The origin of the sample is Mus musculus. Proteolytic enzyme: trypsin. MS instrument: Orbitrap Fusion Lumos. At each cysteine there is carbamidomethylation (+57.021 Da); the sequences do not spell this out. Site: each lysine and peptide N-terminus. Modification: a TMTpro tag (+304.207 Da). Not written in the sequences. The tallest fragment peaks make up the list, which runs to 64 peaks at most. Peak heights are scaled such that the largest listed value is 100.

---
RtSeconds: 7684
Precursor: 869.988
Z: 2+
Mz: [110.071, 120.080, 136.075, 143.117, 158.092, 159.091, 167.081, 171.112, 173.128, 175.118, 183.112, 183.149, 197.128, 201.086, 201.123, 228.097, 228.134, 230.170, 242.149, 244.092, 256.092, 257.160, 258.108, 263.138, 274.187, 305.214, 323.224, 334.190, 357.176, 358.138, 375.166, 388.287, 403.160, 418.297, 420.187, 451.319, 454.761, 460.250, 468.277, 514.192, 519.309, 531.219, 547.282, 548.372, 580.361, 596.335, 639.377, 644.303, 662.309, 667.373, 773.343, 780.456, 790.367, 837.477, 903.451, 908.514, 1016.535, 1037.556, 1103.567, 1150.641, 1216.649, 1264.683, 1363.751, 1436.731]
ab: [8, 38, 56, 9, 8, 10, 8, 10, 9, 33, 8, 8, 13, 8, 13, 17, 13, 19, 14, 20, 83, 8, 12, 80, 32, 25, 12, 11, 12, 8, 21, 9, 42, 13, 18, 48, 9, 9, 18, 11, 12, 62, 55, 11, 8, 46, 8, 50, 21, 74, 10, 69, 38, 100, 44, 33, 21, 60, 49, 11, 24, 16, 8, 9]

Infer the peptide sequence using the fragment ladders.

The precursor ion at m/z 869.988 carries charge 2+, so its neutral mass is 1737.961 Da.

b ladder, starting at 1.007 for a proton, read from the N-terminus:
b1 468.277: +467.270 = Y with the terminal +304.21
b2 596.335: +128.058 = Q
b3 667.373: +71.038 = A
b4 780.456: +113.083 = L/I
b5 837.477: +57.021 = G
b6 908.514: +71.037 = A
b7 1037.556: +129.042 = E
b8 1150.641: +113.085 = L/I
b9 1264.683: +114.042 = N
b10 1363.751: +99.068 = V
Interval from the last b ion to the full peptide (MH+ less H2O): 357.21 = a stretch that the mass alone does not identify

What the steps support is YQALGAELNV<gap 357.21>; they leave the rest open. L stands for leucine or isoleucine, which have the same mass.

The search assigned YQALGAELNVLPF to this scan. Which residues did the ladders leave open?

LPF weighs 357.205, for the gap of 357.21.
Total: 1737.963 Da calculated, 1737.961 Da from the precursor.

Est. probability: 0.99
What each peak is: 263.138 -> y2 | 468.277 -> b1 | 596.335 -> b2 | 667.373 -> b3 | 780.456 -> b4 | 837.477 -> b5 | 908.514 -> b6 | 1037.556 -> b7 | 1150.641 -> b8 | 1264.683 -> b9 | 1363.751 -> b10 | 639.377 -> a3 | 242.149 -> internal-ALG | 258.108 -> internal-GAE | 357.176 -> internal-ELN | 120.080 -> immonium F | 136.075 -> immonium Y | 305.214 -> whole tag